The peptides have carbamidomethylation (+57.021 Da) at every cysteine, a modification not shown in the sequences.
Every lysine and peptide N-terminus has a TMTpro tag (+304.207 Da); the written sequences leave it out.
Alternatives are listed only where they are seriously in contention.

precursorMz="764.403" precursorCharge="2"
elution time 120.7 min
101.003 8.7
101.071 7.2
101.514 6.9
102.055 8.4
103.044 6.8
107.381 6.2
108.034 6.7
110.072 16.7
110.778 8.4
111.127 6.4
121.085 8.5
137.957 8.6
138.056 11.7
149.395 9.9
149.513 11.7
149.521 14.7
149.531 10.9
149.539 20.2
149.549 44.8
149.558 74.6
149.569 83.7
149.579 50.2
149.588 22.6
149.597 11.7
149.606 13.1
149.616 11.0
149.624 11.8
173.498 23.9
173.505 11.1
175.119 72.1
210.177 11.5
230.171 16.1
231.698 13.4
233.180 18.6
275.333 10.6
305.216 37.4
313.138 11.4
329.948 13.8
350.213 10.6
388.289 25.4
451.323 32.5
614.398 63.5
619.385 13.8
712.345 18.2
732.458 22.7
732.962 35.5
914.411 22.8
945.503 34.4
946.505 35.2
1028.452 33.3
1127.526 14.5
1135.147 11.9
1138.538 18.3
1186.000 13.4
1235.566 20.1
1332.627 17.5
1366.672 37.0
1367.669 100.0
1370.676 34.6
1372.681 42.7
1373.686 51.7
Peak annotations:
ion	m/z
y1	175.119
y5	614.398
y8	945.503
b3	712.345
b5	914.411
b6	1028.452
b7	1127.526
imm(E)	102.055
tag ion	305.216
y8 13C	946.505
Possible peptides: {"YDESDNVLIR": "confident"}
Cleavages seen: 6 of 9
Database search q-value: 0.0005
From protein: Mitochondrial import inner membrane translocase subunit TIM44 (Timm44, O35857)

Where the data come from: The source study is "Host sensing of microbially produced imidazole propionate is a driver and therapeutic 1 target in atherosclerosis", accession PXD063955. The material is from Mus musculus. Enzyme: trypsin. The mass spectrometer used was Orbitrap Fusion, with HCD as the fragmentation method.